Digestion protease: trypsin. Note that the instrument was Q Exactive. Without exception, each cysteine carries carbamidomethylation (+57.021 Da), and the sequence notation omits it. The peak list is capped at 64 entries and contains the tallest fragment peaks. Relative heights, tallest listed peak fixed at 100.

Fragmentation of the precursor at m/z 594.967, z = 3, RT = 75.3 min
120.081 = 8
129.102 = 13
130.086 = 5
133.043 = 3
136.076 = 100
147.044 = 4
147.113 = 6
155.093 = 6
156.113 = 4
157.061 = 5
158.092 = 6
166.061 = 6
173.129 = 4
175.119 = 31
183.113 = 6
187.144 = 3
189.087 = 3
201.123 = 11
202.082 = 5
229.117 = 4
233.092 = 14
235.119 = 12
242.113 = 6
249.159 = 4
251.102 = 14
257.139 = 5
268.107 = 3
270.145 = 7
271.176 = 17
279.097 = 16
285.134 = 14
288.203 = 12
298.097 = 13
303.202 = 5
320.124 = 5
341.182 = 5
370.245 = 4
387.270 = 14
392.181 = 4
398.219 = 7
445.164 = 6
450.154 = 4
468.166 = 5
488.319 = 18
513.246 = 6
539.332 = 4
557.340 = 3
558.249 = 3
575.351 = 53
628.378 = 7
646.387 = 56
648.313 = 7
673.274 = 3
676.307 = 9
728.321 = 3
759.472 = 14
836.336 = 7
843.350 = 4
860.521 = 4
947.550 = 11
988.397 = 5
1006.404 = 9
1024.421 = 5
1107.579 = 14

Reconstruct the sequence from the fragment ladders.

The neutral mass of the precursor (m/z 594.967, 3+) is 1781.879 Da.

Take water plus a proton (19.018) as the start and read the y series from the C-terminus:
y1 175.119: +156.101 = R
y2 288.203: +113.084 = L/I
y3 387.270: +99.067 = V
y4 488.319: +101.049 = T
y5 575.351: +87.032 = S
y6 646.387: +71.036 = A
y7 759.472: +113.085 = L/I
y8 860.521: +101.049 = T
y9 947.550: +87.029 = S
y10 1107.579: +160.029 = C(+57.02)
From the last y ion to the intact peptide (MH+): 675.31 = a gap, left open

Stepping through the b ions from the N-terminus, beginning from a proton (1.007):
b2 279.097: +278.090 = maybe D + Y, or F + M, or M + M(+15.99); order not shown
b3 392.181: +113.084 = L/I
b5 676.307: +284.126 = maybe F + H; order not shown
b6 836.336: +160.029 = C(+57.02)
b8 1024.421: +188.085 = maybe S + T; order not shown

From these steps alone: {278.090}L{284.126}CSTLASTVLR. Read L as L or I.

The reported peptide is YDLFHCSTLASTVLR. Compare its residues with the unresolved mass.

278.090 Da is YD, whose residues add up to 278.090.
284.126 Da is FH, whose residues add up to 284.127.
Peptide mass: 1781.877 Da (calculated).

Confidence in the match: 0.99
Fragment annotation:
m/z 120.081: immonium F
m/z 133.043: immonium C(cam)
m/z 136.076: immonium Y
m/z 158.092: y1-NH3
m/z 173.129: TV-CO internal
m/z 175.119: y1
m/z 183.113: TV-H2O internal
m/z 189.087: ST internal
m/z 201.123: TV internal
m/z 229.117: DL internal
m/z 251.102: a2
m/z 257.139: FH-CO internal
m/z 271.176: y2-NH3
m/z 279.097: b2
m/z 285.134: FH internal
m/z 288.203: y2
m/z 298.097: HC internal
m/z 370.245: y3-NH3
m/z 387.270: y3
m/z 392.181: b3
m/z 398.219: LFH internal
m/z 445.164: FHC internal
m/z 488.319: y4
m/z 513.246: DLFH internal
m/z 557.340: y5-H2O
m/z 558.249: LFHC internal
m/z 575.351: y5
m/z 628.378: y6-H2O
m/z 646.387: y6
m/z 648.313: a5
m/z 676.307: b5
m/z 759.472: y7
m/z 836.336: b6
m/z 860.521: y8
m/z 947.550: y9
m/z 1006.404: b8-H2O
m/z 1024.421: b8
m/z 1107.579: y10